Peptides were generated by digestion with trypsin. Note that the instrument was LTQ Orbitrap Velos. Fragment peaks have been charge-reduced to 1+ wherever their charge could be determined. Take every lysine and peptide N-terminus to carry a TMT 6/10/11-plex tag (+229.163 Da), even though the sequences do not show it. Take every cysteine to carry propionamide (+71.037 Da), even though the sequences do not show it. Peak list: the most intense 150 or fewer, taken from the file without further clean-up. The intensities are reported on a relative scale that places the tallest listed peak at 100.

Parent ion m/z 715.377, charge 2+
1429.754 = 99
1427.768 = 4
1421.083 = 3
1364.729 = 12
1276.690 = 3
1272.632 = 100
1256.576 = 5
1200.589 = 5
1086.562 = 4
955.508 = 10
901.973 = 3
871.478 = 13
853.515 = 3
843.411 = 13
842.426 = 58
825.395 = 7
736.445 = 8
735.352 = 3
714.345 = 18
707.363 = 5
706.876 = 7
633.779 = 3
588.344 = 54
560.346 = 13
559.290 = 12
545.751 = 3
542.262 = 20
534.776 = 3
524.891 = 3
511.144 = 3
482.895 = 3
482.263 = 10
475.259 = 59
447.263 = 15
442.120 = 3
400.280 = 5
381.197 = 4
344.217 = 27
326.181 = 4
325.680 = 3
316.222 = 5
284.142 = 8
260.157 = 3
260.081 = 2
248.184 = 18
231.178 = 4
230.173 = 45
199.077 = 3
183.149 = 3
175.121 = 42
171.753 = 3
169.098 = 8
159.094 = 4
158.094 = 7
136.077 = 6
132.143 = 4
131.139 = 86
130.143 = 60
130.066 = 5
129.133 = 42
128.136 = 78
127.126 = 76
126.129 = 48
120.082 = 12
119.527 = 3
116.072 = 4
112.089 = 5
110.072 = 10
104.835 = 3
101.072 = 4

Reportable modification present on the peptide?
None.

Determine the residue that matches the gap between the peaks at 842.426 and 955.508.
The residue mass of leucine or isoleucine (L/I) is 113.084, which matches the gap of 113.082.

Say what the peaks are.
175.121 -> y1+; 559.290 -> y5+; 842.426 -> y7+; 955.508 -> y8+; 1086.562 -> y9+; 344.217 -> b1+; 475.259 -> b2+; 588.344 -> b3+; 871.478 -> b5+; 158.094 -> y1-NH3+; 542.262 -> y5-NH3+; 825.395 -> y7-NH3+; 534.776 -> y9-H2O++; 316.222 -> a1+; 447.263 -> a2+; 560.346 -> a3+; 706.876 -> precursor-NH3++; 1429.754 -> precursor+; 169.098 -> internal PA; 284.142 -> internal PW; 381.197 -> internal PWP; 112.089 -> immonium R-NH3; 159.094 -> immonium W; 230.173 -> intact tag; 126.129 -> reporter ion; 127.126 -> reporter ion; 128.136 -> reporter ion; 129.133 -> reporter ion; 130.143 -> reporter ion; 131.139 -> reporter ion; 132.143 -> reporter ion M+1; 231.178 -> intact tag M+1

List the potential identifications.
NMIPWPASER (prob. 98%)

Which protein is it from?
Semaphorin-4A (Sema4a, Q62178), residues 99 to 108.